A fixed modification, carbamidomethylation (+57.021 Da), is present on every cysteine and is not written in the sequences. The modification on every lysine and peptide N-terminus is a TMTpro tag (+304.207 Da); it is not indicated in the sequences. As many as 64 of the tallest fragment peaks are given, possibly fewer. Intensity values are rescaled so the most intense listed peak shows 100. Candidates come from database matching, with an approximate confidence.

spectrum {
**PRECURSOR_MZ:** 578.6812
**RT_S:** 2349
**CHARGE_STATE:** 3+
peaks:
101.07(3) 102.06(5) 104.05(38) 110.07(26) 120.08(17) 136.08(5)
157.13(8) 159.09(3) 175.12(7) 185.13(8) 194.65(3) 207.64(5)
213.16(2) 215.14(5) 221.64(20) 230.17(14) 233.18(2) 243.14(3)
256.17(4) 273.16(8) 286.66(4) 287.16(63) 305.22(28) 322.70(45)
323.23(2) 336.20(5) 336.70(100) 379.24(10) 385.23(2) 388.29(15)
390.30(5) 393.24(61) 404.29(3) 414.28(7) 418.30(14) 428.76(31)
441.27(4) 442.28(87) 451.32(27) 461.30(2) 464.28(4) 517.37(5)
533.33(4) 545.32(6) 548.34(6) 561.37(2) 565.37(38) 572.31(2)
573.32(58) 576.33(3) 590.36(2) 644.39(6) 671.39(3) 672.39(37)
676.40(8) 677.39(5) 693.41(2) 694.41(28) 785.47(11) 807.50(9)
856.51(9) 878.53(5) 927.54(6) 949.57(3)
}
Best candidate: HMVLAALENK - secure, 99%
Modified residues: only the fixed ones
Elemental formula: C65[13C]14H134N16[15N]4O20S
Precursor mass error: +3.6 ppm
Matched intensity: 79%
Bond coverage: 9 of 9
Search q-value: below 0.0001
Source protein: N-alpha-acetyltransferase 10 (Naa10, Q9QY36)
Position in protein: 170-179
Interpreted peaks:
102.06 E immonium
104.05 M immonium
110.07 H immonium
157.13 internal-LA-CO
185.13 internal-LA
213.16 internal-VL
215.14 internal-LE-CO
221.64 b1^2+
243.14 internal-LE
256.17 internal-LAA
287.16 b2^2+
305.22 cleaved tag
336.70 b3^2+
393.24 b4^2+
414.28 a1
428.76 b5^2+
442.28 b1
451.32 y1
464.28 b6^2+
545.32 a2
548.34 y2-NH3
565.37 y2
573.32 b2
576.33 b8-H2O^2+
644.39 a3
672.39 b3
676.40 y3-H2O
677.39 y3-NH3
694.41 y3
785.47 b4
807.50 y4
856.51 b5
878.53 y5
927.54 b6
949.57 y6

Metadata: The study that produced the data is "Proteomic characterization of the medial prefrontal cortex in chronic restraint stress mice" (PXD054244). Sample: Mus musculus. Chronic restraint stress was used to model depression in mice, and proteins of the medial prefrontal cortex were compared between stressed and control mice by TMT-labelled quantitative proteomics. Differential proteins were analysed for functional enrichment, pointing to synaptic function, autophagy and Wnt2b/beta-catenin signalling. Sample conditions: material: medial prefrontal cortex. Proteins were cut into peptides with trypsin. Measured on Orbitrap Fusion Lumos.